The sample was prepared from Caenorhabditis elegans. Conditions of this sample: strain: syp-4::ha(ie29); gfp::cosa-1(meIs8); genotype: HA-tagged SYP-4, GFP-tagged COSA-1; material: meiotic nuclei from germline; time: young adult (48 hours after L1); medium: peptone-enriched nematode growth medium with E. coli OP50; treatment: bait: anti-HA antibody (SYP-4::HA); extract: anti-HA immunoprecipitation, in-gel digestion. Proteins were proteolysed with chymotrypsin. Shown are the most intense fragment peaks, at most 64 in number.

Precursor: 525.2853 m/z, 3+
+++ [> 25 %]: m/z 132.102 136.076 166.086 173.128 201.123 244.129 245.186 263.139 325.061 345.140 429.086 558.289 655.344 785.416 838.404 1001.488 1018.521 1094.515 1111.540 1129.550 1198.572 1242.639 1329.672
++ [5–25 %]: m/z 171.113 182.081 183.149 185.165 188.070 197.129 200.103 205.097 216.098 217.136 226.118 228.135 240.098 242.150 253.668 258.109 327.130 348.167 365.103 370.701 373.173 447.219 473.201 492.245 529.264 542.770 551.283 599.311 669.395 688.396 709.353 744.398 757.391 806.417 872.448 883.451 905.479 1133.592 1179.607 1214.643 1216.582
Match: KDEGKVQSEQISII (confidence 0.99)
Elemental formula: C67H116N18O25
Calculated mass: 1572.8359 Da
Source protein: Probable glutaryl-CoA dehydrogenase, mitochondrial (F54D5.7, Q20772)
Protein positions: 331-344
Species: Caenorhabditis elegans
Observed mass: 1572.834 Da
Cleavage: one end was not made by the enzyme
Assignments: 132.10 is y1; 245.19 is y2; 244.13 is b2; 373.17 is b3; 558.29 is b5; 785.42 is b7; 872.45 is b8; 1001.49 is b9; 1129.55 is b10; 1242.64 is b11; 1329.67 is b12; 226.12 is b2-18; 492.25 is b9-18^2; 1111.54 is b10-18; 1214.64 is a11; 327.13 is int. QSE-18; 345.14 is int. QSE; 473.20 is int. QSEQ